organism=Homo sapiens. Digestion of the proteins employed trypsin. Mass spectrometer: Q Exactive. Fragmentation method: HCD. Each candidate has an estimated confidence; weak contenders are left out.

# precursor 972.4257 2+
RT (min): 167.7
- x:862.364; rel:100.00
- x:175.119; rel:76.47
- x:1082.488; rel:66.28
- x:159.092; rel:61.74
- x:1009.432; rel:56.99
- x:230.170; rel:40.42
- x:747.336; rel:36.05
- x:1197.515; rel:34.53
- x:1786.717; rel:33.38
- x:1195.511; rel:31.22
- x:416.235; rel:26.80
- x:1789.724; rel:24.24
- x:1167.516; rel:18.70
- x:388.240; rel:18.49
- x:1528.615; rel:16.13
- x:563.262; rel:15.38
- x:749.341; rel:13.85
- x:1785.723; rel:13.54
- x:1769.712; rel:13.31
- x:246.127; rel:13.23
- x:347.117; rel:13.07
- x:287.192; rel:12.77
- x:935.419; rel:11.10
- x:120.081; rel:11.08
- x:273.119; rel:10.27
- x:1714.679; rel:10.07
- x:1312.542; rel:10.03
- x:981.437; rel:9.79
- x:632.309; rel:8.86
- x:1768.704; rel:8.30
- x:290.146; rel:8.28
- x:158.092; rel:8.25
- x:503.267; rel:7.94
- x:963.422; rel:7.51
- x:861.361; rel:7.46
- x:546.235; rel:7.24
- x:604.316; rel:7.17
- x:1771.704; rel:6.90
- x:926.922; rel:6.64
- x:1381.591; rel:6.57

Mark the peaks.
m/z 175.12: y1 +R
m/z 290.15: y2 +D
m/z 563.26: y4 +C[Carbamidomethyl]I
m/z 749.34: y5 +W
m/z 935.42: y6 +W
m/z 1082.49: y7 +F
m/z 1197.52: y8 +D
m/z 1312.54: y9 +D
m/z 1528.62: y11 +SE
m/z 287.19: b1 +[TMT6plex]-G
m/z 416.24: b2 +E
m/z 503.27: b3 +S
m/z 632.31: b4 +E
m/z 747.34: b5 +D
m/z 862.36: b6 +D
m/z 1009.43: b7 +F
m/z 1195.51: b8 +W
m/z 1381.59: b9 +W
m/z 158.09: y1-NH3
m/z 273.12: y2-NH3
m/z 546.24: y4-NH3
m/z 388.24: a2
m/z 604.32: a4
m/z 981.44: a7
m/z 1167.52: a8
m/z 963.42: precursor-H2O^2
m/z 347.12: internal-WC[Carbamidomethyl]
m/z 120.08: immonium F
m/z 159.09: immonium W
m/z 230.17: tag ion

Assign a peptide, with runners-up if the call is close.
[TMT6plex]-GESEDDFWWC[Carbamidomethyl]IDR (confidence 0.99)

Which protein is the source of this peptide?
S-adenosylhomocysteine hydrolase-like protein 1 (AHCYL1, O43865), residues 202 to 214 (other genes whose proteins hold it: 1).

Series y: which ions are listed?
y1, y2, y4, y5, y6, y7, y8, y9 and y11.

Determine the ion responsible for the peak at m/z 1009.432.
The ion b7 gives the peak at m/z 1009.432; it corresponds to the first 7 residues (GESEDDF), charge 1+.